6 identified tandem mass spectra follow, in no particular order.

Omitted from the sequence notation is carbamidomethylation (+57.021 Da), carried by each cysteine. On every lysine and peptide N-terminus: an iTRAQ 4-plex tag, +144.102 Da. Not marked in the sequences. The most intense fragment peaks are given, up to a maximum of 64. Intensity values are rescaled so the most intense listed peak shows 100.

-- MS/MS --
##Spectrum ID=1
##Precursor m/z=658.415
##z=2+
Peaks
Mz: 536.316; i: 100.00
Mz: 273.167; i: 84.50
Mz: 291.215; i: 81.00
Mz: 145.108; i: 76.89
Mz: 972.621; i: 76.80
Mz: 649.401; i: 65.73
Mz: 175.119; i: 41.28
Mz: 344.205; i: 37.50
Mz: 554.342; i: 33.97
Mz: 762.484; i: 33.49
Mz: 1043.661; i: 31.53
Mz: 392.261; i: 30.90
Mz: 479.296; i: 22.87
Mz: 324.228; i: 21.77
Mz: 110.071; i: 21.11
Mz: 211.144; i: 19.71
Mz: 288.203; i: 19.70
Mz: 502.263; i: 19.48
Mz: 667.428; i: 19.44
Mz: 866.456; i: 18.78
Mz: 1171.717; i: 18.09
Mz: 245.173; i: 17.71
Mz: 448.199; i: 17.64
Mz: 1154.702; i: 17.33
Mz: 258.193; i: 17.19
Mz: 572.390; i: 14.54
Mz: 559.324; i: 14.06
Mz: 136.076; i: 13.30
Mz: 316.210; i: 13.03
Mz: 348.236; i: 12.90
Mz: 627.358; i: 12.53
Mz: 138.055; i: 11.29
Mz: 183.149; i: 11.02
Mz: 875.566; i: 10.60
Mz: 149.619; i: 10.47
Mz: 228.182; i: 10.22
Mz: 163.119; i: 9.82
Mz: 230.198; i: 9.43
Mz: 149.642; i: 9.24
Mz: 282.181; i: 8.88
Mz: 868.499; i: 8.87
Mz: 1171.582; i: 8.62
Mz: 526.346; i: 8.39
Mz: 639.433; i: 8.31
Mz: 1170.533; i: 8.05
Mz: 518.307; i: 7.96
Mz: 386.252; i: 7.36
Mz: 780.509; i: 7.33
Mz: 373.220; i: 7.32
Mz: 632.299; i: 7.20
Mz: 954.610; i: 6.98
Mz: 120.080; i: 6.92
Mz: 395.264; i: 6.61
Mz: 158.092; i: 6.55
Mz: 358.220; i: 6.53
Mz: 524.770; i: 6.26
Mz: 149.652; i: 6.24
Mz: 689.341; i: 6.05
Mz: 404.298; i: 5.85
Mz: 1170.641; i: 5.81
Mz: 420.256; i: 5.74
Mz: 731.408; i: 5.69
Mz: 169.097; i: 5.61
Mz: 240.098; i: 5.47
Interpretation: QAPLLIGSTK
Est. probability: 99%
Mods: only the fixed ones; Theoretical neutral mass: 1314.8115 Da; Matched intensity: 66%; Bonds covered: 9 of 9; Protein's organism: Mus musculus
Annotation:
536.316 → y4
273.167 → b1
291.215 → y1
145.108 → cleaved tag
972.621 → y8
649.401 → y5
344.205 → b2
554.342 → b4
762.484 → y6
1043.661 → y9
392.261 → y2
479.296 → y3
324.228 → int(PLL)
211.144 → int(PL)
667.428 → b5
245.173 → a1
316.210 → a2
183.149 → int(PL-CO)
875.566 → y7
282.181 → int(APL)
526.346 → a4
639.433 → a5
518.307 → y4-H2O
780.509 → b6
954.610 → y8-H2O
395.264 → int(APLL)
169.097 → int(AP)

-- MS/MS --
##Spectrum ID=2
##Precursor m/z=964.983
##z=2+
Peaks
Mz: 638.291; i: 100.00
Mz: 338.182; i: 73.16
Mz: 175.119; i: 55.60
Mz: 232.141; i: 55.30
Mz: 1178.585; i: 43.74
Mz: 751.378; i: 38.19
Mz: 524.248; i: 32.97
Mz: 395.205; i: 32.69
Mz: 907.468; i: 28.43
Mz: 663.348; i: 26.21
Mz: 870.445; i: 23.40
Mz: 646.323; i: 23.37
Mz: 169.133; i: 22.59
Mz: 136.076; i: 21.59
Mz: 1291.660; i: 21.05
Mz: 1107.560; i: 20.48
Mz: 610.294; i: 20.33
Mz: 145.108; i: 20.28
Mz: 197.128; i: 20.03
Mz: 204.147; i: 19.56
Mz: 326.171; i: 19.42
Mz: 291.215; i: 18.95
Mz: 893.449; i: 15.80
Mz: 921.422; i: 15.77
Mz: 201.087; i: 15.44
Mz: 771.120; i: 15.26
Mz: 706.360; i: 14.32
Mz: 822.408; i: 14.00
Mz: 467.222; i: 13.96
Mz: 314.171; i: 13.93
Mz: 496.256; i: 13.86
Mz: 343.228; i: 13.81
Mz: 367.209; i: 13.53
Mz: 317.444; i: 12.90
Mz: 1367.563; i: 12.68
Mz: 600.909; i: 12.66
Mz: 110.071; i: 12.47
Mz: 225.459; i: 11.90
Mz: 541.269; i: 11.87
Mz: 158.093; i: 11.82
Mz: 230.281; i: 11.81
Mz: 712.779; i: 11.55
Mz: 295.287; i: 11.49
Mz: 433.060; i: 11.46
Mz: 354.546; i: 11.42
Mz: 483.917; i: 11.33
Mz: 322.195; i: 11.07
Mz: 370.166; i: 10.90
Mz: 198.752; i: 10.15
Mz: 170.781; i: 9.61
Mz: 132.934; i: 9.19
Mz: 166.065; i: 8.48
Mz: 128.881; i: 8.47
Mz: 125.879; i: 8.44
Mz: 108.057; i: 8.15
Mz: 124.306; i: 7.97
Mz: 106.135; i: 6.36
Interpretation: SYENLAAEIMPVEYR
Est. probability: 99%
Mods: only the fixed ones; Theoretical neutral mass: 1927.9471 Da; Matched intensity: 70%; Bonds covered: 12 of 14; Protein's organism: Mus musculus
Annotation:
638.291 → b4
338.182 → y2
175.119 → y1
232.141 → b1
1178.585 → y10
751.378 → b5
524.248 → b3
395.205 → b2
907.468 → y7
663.348 → y5
646.323 → y5-NH3
169.133 → int(PV-CO)
136.076 → imm. Y
1291.660 → y11
1107.560 → y9
610.294 → a4
145.108 → cleaved tag
197.128 → int(PV)
204.147 → a1
326.171 → int(PVE)
893.449 → b7
201.087 → int(AE)
822.408 → b6
467.222 → y3
314.171 → int(AEI)
496.256 → a3
367.209 → a2
158.093 → y1-NH3

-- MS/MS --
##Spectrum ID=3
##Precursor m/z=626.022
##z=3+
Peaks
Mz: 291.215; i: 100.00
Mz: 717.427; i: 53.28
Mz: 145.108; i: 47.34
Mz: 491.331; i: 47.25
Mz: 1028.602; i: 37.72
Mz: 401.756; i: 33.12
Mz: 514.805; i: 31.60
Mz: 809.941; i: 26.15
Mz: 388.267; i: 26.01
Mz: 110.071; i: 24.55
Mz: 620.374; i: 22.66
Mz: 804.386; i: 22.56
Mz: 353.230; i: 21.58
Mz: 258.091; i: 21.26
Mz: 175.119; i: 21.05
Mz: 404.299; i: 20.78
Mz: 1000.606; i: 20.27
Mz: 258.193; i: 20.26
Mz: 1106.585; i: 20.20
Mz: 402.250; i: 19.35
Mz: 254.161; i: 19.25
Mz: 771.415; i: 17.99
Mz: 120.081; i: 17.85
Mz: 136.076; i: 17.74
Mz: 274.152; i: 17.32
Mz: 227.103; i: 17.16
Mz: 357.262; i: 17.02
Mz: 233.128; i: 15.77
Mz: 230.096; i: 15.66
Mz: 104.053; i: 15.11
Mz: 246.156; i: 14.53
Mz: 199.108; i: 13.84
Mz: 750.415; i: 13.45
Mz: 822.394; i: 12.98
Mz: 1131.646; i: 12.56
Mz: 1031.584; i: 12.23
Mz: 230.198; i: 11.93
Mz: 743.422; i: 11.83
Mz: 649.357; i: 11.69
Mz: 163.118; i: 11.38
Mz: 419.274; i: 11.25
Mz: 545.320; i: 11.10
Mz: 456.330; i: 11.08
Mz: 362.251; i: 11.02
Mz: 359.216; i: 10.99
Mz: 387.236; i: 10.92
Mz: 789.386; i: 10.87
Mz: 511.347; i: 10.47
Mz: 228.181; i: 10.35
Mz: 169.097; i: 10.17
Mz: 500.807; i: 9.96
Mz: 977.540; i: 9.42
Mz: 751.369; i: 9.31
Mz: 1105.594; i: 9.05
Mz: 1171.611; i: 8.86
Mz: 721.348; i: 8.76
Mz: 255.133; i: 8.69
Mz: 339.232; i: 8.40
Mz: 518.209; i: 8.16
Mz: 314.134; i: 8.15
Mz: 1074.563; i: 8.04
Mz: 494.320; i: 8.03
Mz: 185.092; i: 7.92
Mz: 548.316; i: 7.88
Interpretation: LPRPPPPEMPESLK
Est. probability: 99%
Mods: only the fixed ones; Theoretical neutral mass: 1875.0532 Da; Matched intensity: 54%; Bonds covered: 10 of 13; Protein's organism: Mus musculus
Annotation:
291.215 → y1
717.427 → y5
145.108 → cleaved tag
491.331 → y3
1028.602 → b8
401.756 → b6^2
514.805 → b8^2
809.941 → y13^2
620.374 → y4
353.230 → b5^2
404.299 → y2
1000.606 → a8
258.193 → b1
254.161 → int(PR)
227.103 → int(PE)
104.053 → imm. M
199.108 → int(PE-CO)
230.198 → a1
545.320 → int(PRPPP)
359.216 → y5^2
511.347 → b3
1171.611 → y9
314.134 → int(PES)
1074.563 → y8
494.320 → b3-NH3

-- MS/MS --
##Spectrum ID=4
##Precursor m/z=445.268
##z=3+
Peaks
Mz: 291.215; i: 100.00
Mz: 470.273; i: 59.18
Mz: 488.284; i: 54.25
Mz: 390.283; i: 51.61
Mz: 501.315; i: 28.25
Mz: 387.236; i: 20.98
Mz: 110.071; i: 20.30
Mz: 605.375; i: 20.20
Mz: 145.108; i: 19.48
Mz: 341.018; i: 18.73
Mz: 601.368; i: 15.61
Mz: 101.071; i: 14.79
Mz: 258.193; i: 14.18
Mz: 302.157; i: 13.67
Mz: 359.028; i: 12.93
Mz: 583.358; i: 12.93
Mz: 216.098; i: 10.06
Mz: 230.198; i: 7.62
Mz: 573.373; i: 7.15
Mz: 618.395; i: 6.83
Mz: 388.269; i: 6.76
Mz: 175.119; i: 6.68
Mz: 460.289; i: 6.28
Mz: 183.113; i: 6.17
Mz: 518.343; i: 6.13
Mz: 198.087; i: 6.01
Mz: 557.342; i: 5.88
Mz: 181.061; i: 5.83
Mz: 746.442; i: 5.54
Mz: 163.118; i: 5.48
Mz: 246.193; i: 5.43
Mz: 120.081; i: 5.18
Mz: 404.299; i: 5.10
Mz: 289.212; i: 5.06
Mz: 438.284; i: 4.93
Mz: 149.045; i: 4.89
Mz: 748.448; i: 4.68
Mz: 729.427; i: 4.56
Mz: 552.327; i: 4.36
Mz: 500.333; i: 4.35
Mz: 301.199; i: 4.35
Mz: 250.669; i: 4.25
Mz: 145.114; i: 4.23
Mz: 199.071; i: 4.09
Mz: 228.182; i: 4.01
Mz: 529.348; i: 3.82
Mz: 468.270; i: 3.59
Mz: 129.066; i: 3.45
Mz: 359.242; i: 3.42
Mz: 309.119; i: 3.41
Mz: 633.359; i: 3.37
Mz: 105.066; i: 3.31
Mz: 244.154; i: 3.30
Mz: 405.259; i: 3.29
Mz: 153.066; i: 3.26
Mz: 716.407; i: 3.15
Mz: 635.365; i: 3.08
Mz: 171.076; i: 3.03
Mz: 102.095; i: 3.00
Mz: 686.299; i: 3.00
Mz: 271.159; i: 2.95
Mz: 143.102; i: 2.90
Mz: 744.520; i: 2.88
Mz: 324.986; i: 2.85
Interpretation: LETLQSQVK
Est. probability: 99%
Mods: only the fixed ones; Theoretical neutral mass: 1332.7857 Da; Matched intensity: 67%; Bonds covered: 8 of 8; Protein's organism: Mus musculus
Annotation:
291.215 → y1
470.273 → b3-H2O
488.284 → b3
390.283 → y2
501.315 → y3-NH3
387.236 → b2
605.375 → y4
145.108 → cleaved tag
601.368 → b4
101.071 → imm. Q
258.193 → b1
583.358 → b4-H2O
216.098 → int(QS)
230.198 → a1
573.373 → a4
460.289 → a3
518.343 → y3
198.087 → int(QS-H2O)
729.427 → b5
500.333 → y3-H2O
359.242 → a2
716.407 → y5-NH3

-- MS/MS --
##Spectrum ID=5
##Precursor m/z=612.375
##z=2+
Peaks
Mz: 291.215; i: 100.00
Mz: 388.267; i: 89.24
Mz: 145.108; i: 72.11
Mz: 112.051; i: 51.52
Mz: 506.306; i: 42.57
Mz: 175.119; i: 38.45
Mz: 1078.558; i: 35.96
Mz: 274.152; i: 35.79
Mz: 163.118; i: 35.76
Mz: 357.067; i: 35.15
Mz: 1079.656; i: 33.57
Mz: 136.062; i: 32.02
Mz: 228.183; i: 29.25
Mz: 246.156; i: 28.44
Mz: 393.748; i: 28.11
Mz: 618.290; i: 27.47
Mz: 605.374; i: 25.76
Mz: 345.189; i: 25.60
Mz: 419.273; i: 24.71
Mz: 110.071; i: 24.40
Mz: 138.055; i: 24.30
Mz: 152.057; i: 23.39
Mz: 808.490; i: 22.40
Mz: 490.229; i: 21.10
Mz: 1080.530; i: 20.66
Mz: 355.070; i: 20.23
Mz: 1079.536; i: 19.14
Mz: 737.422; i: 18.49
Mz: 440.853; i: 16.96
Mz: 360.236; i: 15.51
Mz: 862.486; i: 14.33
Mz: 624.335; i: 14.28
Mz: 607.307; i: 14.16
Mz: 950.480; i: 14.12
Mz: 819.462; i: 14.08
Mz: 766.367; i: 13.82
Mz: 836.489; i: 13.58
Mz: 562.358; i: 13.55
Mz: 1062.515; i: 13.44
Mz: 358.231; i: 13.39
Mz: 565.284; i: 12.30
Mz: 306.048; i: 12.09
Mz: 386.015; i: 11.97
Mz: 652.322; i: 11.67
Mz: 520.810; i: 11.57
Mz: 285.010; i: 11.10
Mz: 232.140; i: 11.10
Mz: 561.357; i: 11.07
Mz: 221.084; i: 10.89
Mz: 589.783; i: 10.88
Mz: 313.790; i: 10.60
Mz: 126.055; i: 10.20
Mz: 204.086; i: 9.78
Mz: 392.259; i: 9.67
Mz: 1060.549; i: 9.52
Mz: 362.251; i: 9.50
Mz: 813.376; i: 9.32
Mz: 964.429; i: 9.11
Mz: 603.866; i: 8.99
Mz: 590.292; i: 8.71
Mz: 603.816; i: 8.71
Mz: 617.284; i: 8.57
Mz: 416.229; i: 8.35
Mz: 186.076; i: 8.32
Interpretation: GRHEIVPK
Est. probability: 98%
Mods: only the fixed ones; Theoretical neutral mass: 1222.7390 Da; Matched intensity: 29%; Bonds covered: 5 of 7; Protein's organism: Mus musculus
Annotation:
291.215 → y1
388.267 → y2
145.108 → cleaved tag
110.071 → imm. H
808.490 → a6
737.422 → b5
624.335 → b4
607.307 → b4-NH3
819.462 → b6-NH3
836.489 → b6
358.231 → b2
603.866 → precursor-NH3^2

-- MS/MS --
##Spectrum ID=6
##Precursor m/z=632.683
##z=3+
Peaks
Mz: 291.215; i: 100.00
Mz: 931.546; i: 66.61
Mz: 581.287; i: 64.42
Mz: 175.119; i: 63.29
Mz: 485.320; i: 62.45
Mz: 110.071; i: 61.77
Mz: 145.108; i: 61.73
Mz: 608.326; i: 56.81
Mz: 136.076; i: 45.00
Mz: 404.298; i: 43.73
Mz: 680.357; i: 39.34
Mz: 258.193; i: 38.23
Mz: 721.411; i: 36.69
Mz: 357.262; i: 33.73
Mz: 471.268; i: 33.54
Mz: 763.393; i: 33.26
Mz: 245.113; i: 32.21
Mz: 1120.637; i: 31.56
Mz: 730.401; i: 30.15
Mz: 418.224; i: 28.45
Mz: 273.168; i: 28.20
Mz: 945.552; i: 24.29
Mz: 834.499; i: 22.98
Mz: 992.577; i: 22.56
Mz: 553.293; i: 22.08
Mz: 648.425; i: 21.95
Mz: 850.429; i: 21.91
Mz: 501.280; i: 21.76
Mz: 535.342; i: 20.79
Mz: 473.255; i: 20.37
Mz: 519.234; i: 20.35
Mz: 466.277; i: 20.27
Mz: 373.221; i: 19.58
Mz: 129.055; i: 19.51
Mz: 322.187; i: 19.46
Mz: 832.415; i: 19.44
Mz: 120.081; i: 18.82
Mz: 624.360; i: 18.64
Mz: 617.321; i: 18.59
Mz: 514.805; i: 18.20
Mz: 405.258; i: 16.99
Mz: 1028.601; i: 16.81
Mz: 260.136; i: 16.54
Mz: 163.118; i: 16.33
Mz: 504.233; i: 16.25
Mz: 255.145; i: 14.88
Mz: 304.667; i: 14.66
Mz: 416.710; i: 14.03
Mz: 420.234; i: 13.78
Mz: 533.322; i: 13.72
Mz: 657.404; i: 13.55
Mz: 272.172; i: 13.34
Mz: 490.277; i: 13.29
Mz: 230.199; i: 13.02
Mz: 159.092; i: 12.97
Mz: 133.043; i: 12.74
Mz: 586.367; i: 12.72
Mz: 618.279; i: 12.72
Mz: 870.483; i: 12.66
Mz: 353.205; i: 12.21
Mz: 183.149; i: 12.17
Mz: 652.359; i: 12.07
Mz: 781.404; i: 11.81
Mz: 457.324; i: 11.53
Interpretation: LCYVTSPPLIHQAPR
Est. probability: 99%
Mods: only the fixed ones; Theoretical neutral mass: 1895.0209 Da; Matched intensity: 49%; Bonds covered: 13 of 14; Protein's organism: Mus musculus
Annotation:
931.546 → y8
581.287 → b3
175.119 → y1
110.071 → imm. H
145.108 → cleaved tag
608.326 → y5
136.076 → imm. Y
680.357 → b4
258.193 → b1
721.411 → y6
471.268 → y4
763.393 → b5-H2O
418.224 → b2
834.499 → y7
553.293 → a3
850.429 → b6-H2O
466.277 → y8^2
514.805 → y9^2
1028.601 → y9
255.145 → y2-NH3
304.667 → y5^2
272.172 → y2
230.199 → a1
133.043 → imm. C(cam)
652.359 → a4
781.404 → b5

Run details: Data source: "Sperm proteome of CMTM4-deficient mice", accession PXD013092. The sample under study is from Mus musculus. The sample: material: sperm; itraq mix: Cmtm4 knockout and wild type. The enzyme used for digestion was trypsin. Analysis was carried out on Q Exactive.